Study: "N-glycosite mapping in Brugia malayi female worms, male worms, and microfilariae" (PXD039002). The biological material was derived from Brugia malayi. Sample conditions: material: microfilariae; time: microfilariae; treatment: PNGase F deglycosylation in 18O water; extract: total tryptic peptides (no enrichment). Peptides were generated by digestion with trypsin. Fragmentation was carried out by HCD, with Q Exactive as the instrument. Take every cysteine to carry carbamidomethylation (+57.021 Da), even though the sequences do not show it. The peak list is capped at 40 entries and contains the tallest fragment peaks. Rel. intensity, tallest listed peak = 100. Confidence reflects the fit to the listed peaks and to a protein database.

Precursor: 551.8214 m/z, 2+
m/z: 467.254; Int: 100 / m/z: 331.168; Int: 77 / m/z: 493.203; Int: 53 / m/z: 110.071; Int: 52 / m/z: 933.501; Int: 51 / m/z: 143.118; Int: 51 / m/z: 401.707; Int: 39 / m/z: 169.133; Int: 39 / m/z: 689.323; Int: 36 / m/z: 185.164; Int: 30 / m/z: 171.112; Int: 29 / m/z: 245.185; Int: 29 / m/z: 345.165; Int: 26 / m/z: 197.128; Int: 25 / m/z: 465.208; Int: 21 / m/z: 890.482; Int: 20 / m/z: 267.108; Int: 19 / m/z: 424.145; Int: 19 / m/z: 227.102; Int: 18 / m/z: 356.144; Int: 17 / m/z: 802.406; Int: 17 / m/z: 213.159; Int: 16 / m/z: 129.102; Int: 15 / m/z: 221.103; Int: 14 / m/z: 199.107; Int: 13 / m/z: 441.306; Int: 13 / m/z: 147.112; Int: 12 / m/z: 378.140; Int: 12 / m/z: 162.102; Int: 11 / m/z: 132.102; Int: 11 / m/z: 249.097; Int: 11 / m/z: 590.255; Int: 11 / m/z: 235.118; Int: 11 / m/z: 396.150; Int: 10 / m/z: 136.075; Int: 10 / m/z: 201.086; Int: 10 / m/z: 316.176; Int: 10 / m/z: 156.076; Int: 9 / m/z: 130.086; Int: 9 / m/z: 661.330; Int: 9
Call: VIAELITESK (confidence 60%)
Matched peaks:
- y1-H2O, 129.102
- y1-NH3, 130.086
- y1, 147.112
- a2, 185.164
- b2, 213.159
- y7-NH3^2, 401.707
- y7-NH3, 802.406
- y8, 890.482